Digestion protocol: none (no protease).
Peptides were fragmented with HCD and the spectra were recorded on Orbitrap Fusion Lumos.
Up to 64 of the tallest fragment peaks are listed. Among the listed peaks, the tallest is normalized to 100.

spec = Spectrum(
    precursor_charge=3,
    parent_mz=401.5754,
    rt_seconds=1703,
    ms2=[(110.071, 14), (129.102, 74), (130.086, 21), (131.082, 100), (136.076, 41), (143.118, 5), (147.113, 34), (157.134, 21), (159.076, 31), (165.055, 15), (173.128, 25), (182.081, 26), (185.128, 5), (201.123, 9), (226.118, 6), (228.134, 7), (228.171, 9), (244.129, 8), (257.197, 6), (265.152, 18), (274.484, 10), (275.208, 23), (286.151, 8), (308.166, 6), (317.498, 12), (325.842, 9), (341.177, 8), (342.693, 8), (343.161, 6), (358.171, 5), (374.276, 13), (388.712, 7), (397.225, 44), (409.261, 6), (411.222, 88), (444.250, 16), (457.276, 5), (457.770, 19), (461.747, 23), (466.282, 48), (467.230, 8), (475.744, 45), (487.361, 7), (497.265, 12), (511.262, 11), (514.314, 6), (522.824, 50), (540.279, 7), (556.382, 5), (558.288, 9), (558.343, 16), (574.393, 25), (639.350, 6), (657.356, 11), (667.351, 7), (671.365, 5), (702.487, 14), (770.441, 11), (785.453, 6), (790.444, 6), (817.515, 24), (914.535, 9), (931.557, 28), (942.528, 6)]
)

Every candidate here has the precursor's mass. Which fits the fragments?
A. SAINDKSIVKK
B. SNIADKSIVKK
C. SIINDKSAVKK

Candidate A, SAINDKSIVKK. The number of matched b and y ions is 13 for A, 9 for B and 6 for C.

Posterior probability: 99%
Interpreted peaks: {"129.10": "y1-H2O", "130.09": "y1-NH3", "131.08": "a2", "147.11": "y1", "157.13": "int(AI-CO)", "159.08": "b2", "173.13": "int(SI-CO)", "185.13": "int(AI)", "201.12": "int(SI)", "228.13": "int(IN)", "228.17": "int(VK)", "244.13": "int(DK)", "257.20": "y2-H2O", "275.21": "y2", "343.16": "int(IND)", "358.17": "int(NDK)", "374.28": "y3", "409.26": "y7 2+", "457.28": "y8-H2O 2+", "457.77": "y8-NH3 2+", "466.28": "y8 2+", "487.36": "y4", "514.31": "y9-NH3 2+", "522.82": "y9 2+", "556.38": "y5-H2O", "558.34": "y10 2+", "574.39": "y5", "702.49": "y6", "817.52": "y7", "914.54": "y8-NH3", "931.56": "y8"}